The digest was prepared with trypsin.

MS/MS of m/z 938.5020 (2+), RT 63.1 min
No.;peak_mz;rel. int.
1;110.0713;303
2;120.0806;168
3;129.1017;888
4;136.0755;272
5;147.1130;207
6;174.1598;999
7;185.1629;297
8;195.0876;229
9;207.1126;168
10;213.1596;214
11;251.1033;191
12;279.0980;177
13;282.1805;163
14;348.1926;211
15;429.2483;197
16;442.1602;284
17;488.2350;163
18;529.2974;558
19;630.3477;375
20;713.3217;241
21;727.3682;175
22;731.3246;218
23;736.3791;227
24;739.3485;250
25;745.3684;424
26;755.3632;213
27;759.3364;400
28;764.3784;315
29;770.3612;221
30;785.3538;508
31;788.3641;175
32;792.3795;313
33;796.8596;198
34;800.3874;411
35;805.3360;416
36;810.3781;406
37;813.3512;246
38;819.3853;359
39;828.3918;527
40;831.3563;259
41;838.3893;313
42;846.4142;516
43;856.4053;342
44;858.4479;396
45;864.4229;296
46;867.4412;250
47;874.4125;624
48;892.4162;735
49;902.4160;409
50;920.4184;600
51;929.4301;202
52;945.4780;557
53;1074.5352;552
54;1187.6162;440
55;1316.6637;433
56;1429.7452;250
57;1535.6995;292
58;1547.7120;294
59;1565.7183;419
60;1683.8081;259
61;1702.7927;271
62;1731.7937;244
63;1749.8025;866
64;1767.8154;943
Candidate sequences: {"LVSFIELESIDTPADVK": "99%"}
PTMs: none
Molecular formula: C85H138N18O29
Theoretical neutral mass: 1874.9877 Da
Bonds covered: 11 of 16
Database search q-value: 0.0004
Neutral mass: 1874.989 Da
Annotation: 129.1017 y1-H2O, 529.2974 y5, 945.4780 y9, 1074.5352 y10, 1187.6162 y11, 1316.6637 y12, 745.3684 y7, 858.4479 y8, 630.3477 y6, 185.1629 a2, 1429.7452 y13, 213.1596 b2, 348.1926 internal SFI, 147.1130 y1, 429.2483 b4-H2O, 727.3682 y7-H2O, 120.0806 imm F, 282.1805 b3-H2O